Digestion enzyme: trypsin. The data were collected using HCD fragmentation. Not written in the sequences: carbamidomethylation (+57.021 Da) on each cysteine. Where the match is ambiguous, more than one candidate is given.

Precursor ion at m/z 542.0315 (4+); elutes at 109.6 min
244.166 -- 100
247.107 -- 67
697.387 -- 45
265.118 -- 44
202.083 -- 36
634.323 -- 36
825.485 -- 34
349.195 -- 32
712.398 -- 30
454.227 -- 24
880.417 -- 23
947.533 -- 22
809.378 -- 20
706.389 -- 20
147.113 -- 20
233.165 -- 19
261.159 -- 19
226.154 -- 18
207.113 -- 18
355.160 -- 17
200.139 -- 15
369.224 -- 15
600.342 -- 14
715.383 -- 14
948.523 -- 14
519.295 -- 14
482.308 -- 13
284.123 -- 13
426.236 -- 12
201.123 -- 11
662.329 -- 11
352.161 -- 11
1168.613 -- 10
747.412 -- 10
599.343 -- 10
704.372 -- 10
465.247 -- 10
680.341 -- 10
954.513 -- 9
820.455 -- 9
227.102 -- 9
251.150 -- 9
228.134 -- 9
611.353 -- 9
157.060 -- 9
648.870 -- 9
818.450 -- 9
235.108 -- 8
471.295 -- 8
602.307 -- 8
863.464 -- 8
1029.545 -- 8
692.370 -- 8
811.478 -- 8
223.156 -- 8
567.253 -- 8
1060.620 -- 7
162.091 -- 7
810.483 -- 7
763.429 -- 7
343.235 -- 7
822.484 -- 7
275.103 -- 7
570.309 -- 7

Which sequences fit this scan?
* EYFSNIDVHIHLPEGAVPK, almost certain, 99%

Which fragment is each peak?
147.113 [y1+] | 226.154 [y2-H2O+] | 228.134 [internal GAV] | 244.166 [y2+] | 265.118 [a2+] | 275.103 [b2-H2O+] | 284.123 [internal PEG] | 343.235 [y3+] | 349.195 [y7++] | 352.161 [internal DVH] | 355.160 [internal PEGA] | 454.227 [internal PEGAV] | 465.247 [internal IDVH] | 471.295 [y5+] | 599.343 [y11++] | 600.342 [y6+] | 648.870 [y12++] | 697.387 [y7+] | 706.389 [y13++] | 810.483 [y8+] | 863.464 [y16++] | 947.533 [y9+] | 1060.620 [y10+]

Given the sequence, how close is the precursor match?
The theoretical value, m/z 542.0311, yields a relative error of +0.7 ppm.

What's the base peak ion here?
m/z 244.166 is y2+: the last 2 residues (PK), charge 1+.

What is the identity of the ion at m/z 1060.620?
That peak, m/z 1060.620, is y10+: the last 10 residues (IHLPEGAVPK), charge 1+.